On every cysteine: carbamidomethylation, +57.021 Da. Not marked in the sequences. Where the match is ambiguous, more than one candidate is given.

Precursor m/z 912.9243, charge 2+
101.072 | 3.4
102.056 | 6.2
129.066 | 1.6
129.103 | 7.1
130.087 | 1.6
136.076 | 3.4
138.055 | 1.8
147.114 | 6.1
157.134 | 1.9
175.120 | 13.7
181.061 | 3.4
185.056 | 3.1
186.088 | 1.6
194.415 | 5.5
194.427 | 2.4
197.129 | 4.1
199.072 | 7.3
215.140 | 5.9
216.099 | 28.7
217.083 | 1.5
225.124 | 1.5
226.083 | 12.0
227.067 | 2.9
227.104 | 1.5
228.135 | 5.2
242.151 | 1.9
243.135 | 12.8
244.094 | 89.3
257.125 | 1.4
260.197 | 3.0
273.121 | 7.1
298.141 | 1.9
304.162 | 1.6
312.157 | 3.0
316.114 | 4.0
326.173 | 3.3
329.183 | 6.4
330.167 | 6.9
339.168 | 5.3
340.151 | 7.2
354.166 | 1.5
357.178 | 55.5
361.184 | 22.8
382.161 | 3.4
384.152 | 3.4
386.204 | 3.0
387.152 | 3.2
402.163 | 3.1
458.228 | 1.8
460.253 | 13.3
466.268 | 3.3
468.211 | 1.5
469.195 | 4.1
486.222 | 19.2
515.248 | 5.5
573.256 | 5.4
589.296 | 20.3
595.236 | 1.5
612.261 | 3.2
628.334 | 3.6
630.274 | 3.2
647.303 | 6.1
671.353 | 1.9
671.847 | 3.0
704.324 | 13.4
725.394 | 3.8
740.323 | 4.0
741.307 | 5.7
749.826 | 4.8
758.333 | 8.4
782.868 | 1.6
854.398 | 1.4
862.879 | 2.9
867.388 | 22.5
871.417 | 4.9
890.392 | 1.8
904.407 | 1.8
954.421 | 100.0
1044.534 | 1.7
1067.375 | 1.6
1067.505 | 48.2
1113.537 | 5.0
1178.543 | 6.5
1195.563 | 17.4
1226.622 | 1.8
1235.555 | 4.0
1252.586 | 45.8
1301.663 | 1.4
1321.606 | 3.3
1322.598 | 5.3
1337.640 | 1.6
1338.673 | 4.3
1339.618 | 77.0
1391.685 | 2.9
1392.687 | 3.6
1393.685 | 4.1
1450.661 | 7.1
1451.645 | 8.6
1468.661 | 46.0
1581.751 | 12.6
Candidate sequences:
1) NELESGQISYDEVGER (prob. 99%)
Elemental formula: C75H117N21O32 | Theoretical neutral mass: 1823.8174 Da | Error: +9.1 ppm | Matched intensity: 86% | Bond coverage: 14 of 15 | Source protein: Desmoplakin (DSP, P15924) | Organism: Homo sapiens
Matched peaks: 101.072 [immonium Q], 102.056 [immonium E], 136.076 [immonium Y], 175.120 [y(1)], 186.088 [internal GQ], 199.072 [internal ES-H2O], 215.140 [internal EL-CO], 216.099 [a(2)], 217.083 [internal ES], 225.124 [internal EL-H2O], 226.083 [b(2)-H2O], 227.067 [b(2)-NH3], 242.151 [internal QI], 243.135 [internal EL], 244.094 [b(2)], 273.121 [internal SGQ], 304.162 [y(2)], 312.157 [internal LES-H2O], 329.183 [a(3)], 330.167 [internal LES], 339.168 [b(3)-H2O], 340.151 [b(3)-NH3], 357.178 [b(3)], 361.184 [y(3)], 386.204 [internal SGQI], 402.163 [internal ESGQ], 458.228 [a(4)], 460.253 [y(4)], 468.211 [b(4)-H2O], 469.195 [b(4)-NH3], 486.222 [b(4)], 573.256 [b(5)], 589.296 [y(5)], 612.261 [b(6)-H2O], 630.274 [b(6)], 704.324 [y(6)], 740.323 [b(7)-H2O], 741.307 [b(7)-NH3], 758.333 [b(7)], 782.868 [y(14)-NH3++], 854.398 [b(8)-NH3], 867.388 [y(7)], 871.417 [b(8)], 904.407 [parent-NH3++], 954.421 [y(8)], 1067.505 [y(9)], 1178.543 [y(10)-NH3], 1195.563 [y(10)], 1235.555 [y(11)-NH3], 1252.586 [y(11)], 1321.606 [y(12)-H2O], 1322.598 [y(12)-NH3], 1339.618 [y(12)], 1450.661 [y(13)-H2O], 1451.645 [y(13)-NH3], 1468.661 [y(13)], 1581.751 [y(14)]

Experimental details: The sample analysed here came from Homo sapiens. Sample details: material: saliva; clinical group: healthy; fraction: 8. Fragmented by HCD.